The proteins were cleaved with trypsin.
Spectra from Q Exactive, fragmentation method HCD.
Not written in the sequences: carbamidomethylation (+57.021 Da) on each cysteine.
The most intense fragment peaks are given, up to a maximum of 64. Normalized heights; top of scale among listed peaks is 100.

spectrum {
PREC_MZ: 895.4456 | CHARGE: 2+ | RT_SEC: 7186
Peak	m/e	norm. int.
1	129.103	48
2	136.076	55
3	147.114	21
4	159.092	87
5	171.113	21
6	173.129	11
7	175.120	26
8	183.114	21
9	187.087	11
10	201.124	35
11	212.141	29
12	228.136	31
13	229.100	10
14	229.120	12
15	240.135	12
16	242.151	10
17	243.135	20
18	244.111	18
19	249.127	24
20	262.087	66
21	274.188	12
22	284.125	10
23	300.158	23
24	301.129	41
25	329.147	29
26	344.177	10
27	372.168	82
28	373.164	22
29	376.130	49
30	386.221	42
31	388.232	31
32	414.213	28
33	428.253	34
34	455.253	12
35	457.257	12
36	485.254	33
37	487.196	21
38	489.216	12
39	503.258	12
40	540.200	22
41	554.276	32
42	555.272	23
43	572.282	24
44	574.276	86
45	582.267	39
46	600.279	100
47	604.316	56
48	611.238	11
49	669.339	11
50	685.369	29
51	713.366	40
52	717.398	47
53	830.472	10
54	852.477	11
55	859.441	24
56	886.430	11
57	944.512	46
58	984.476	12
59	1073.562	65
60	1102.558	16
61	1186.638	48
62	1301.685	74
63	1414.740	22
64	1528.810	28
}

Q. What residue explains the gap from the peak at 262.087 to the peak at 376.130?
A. They sit 114.043 apart, and that matches asparagine (N) (residue mass 114.043).

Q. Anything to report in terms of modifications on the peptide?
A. Nope.

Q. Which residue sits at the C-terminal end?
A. The residue is arginine (R).

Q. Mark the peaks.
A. 1301.685 -> y11, 262.087 -> b2, 1073.562 -> y9, 604.316 -> y5, 376.130 -> b3, 1186.638 -> y10, 717.398 -> y6, 944.512 -> y8, 485.254 -> y4-18, 388.232 -> y3, 329.147 -> internal DVN, 1528.810 -> y13, 175.120 -> y1, 1414.740 -> y12, 489.216 -> b4, 503.258 -> y4, 886.430 -> precursor-18(2+), 830.472 -> y7

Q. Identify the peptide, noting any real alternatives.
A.
1) TCNLDLENLITDVNR [0.99]

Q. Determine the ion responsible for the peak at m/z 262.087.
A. You are looking at b2 at m/z 262.087, which corresponds to the first 2 residues (TC), charge 1+.

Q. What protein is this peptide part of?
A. Coatomer subunit gamma (NEMVEDRAFT_v1g186367, A7S6Q5), residues 324 to 338.

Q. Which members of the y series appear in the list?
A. y1, y3, y4, y5, y6, y7, y8, y9, y10, y11, y12 and y13.